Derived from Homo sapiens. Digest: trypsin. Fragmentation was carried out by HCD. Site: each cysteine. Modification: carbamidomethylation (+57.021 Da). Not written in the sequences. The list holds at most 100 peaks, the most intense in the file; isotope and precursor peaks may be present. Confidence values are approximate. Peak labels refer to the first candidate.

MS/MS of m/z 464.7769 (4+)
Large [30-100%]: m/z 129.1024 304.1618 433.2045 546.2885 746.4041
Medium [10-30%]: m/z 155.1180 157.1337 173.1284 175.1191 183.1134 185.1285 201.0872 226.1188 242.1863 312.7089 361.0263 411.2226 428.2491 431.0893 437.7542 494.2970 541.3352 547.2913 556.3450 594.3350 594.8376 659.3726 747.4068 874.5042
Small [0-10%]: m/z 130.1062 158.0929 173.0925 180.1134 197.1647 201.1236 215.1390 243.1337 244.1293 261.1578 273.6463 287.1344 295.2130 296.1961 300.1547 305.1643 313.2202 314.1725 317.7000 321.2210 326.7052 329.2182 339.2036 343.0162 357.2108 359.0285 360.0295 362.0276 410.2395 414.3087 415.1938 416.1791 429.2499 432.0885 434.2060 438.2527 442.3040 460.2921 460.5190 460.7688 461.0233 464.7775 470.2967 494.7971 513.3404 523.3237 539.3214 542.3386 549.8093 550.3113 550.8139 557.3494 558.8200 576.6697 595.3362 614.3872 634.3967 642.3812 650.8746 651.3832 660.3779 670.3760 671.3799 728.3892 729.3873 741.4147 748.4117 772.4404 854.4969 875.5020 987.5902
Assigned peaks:
mz,ion
175.1191,y1 +R
304.1618,y2 +E
433.2045,y3 +E
546.2885,y4 +L
273.6463,y4(2+)
659.3726,y5 +L
746.4041,y6 +S
874.5042,y7 +K
437.7542,y7(2+)
987.5902,y8 +I
494.2970,y8(2+)
558.8200,y9(2+) +E
594.3350,y10(2+) +A
650.8746,y11(2+) +I
772.4404,y13(2+) +DK
576.6697,y15(3+) +AL
313.2202,b3 +KAL
428.2491,b4 +D
556.3450,b5 +K
158.0929,y1-17
287.1344,y2-17
415.1938,y3-18
416.1791,y3-17
728.3892,y6-18
549.8093,y9-18(2+)
183.1134,b2-17
295.2130,b3-18
296.1961,b3-17
410.2395,b4-18
411.2226,b4-17
539.3214,b5-17
326.7052,b6-17(2+)
460.5190,precursor-17(4+)
464.7775,precursor(4+)
157.1337,int(AL-28)
173.0925,int(AE-28)
173.1284,int(SL-28)
185.1285,int(AL)
201.0872,int(AE)
201.1236,int(SL)
215.1390,int(EI-28)
242.1863,int(KI)
243.1337,int(EI)
244.1293,int(DK)
300.1547,int(ALD)
314.1725,int(IAE)
329.2182,int(IKS)
357.2108,int(LDK)
442.3040,int(IKSL)
470.2967,int(LDKI)
305.1643,y2+i
429.2499,b4+i
434.2060,y3+i
438.2527,y7(2+)+i
460.7688,precursor-17(4+)+i
461.0233,precursor-17(4+)+2i
494.7971,y8(2+)+i
547.2913,y4+i
550.3113,y9-18(2+)+i
550.8139,y9-18(2+)+2i
557.3494,b5+i
594.8376,y10(2+)+i
595.3362,y10(2+)+2i
660.3779,y5+i
729.3873,y6-18+i
747.4068,y6+i
748.4117,y6+2i
875.5020,y7+i
Candidates, best first:
* KALDKIAEIKSLLEER: high, 99%
Calculated monoisotopic mass: 1855.0779 Da; Error: +0.3 ppm; Backbone bonds with an ion: 14 of 15; Species: Homo sapiens; Measured neutral mass: 1855.078 Da